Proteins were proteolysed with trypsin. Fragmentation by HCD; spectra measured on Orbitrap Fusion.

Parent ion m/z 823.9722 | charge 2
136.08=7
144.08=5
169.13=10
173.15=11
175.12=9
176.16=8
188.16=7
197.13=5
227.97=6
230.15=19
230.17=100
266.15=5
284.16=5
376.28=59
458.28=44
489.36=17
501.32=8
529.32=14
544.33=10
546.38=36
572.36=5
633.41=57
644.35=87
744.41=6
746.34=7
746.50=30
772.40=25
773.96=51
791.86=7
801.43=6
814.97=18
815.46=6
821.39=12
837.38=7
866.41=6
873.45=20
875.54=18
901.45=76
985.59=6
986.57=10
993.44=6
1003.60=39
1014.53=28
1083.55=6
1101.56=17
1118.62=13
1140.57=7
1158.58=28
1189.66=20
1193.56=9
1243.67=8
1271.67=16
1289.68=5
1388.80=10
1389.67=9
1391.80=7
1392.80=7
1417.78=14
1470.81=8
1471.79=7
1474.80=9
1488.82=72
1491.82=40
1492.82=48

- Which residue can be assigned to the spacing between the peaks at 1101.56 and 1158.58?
  The residue matching the gap of 57.02 is glycine (G), residue mass 57.02.

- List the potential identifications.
  [TMT6plex]-K[Succinyl]ADQEISGLK[TMT6plex]
Confidence: high

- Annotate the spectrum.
  intact tag 230.17; y1 376.28; b1 458.28; y2 489.36; a2 501.32; b2 529.32; y3 546.38; y4 633.41; b3 644.35; a4 744.41; y5 746.50; b4 772.40; precursor-18^2+ 814.97; precursor-17^2+ 815.46; a5 873.45; y6 875.54; b5 901.45; y7-18 985.59; y7-17 986.57; y7 1003.60; b6 1014.53; b7-18 1083.55; b7 1101.56; y8 1118.62; b8-18 1140.57; b8 1158.58; y9 1189.66; a9 1243.67; b9 1271.67

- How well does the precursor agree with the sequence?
  The calculated m/z comes out at 823.9719, for an error of +0.4 ppm.

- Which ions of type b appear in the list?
  b1, b2, b3, b4, b5, b6, b7, b8 and b9.

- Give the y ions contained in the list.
  y1, y2, y3, y4, y5, y6, y7, y8 and y9.